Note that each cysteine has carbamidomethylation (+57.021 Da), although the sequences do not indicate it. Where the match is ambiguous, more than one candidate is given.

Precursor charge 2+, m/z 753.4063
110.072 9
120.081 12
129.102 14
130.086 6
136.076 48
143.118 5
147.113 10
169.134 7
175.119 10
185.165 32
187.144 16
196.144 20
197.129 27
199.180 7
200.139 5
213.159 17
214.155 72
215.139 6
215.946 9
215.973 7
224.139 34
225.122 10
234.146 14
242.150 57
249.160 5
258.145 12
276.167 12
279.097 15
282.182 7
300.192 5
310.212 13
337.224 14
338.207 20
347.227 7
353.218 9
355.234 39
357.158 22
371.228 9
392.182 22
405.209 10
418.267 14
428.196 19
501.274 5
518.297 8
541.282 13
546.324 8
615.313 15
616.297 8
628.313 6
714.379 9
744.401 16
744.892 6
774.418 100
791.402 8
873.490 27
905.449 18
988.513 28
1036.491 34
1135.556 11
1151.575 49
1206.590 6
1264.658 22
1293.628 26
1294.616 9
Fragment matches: y1 147.113, y2 234.146, y3 347.227, y4 418.267, y5 546.324, y7 774.418, y8 873.490, y9 988.513, y10 1151.575, y11 1264.658, b2 242.150, b3 355.234, b4 518.297, y1-18 129.102, y1-17 130.086, b2-18 224.139, b2-17 225.122, b3-18 337.224, b3-17 338.207, b4-17 501.274, b5-18 615.313, b5-17 616.297, b6-18 714.379, a2 214.155, prec-18(2+) 744.401, prec-17(2+) 744.892, int. VP-28 169.134, int. VP 197.129, int. YD 279.097, int. PMQ 357.158, int. IYD 392.182, int. PMQA 428.196, int. PMQAL 541.282, int. PMQALS 628.313, immonium Y 136.076
Proposed peptides:
1) QLIYDVPMQALSK (confidence 0.99)
Mods: none
Elemental formula: C68H112N16O20S
Monoisotopic mass: 1504.7960 Da
Cleavages seen: 10 of 12
Precursor neutral mass: 1504.798 Da

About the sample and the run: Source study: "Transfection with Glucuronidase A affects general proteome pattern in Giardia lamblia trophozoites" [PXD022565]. The biological material was derived from Giardia duodenalis assemblage B. The study tests how stable transfection with a plasmid expressing a foreign gene (E. coli glucuronidase A, GusA, with a puromycin resistance marker) changes the whole proteome of Giardia lamblia WBC6 trophozoites. Untransfected and GusA-transfected trophozoites were compared by label-free shotgun proteomics with three biological replicates each and three repeat injections. The peptides result from digestion with trypsin. Fragment spectra were generated by HCD and measured on Q Exactive HF.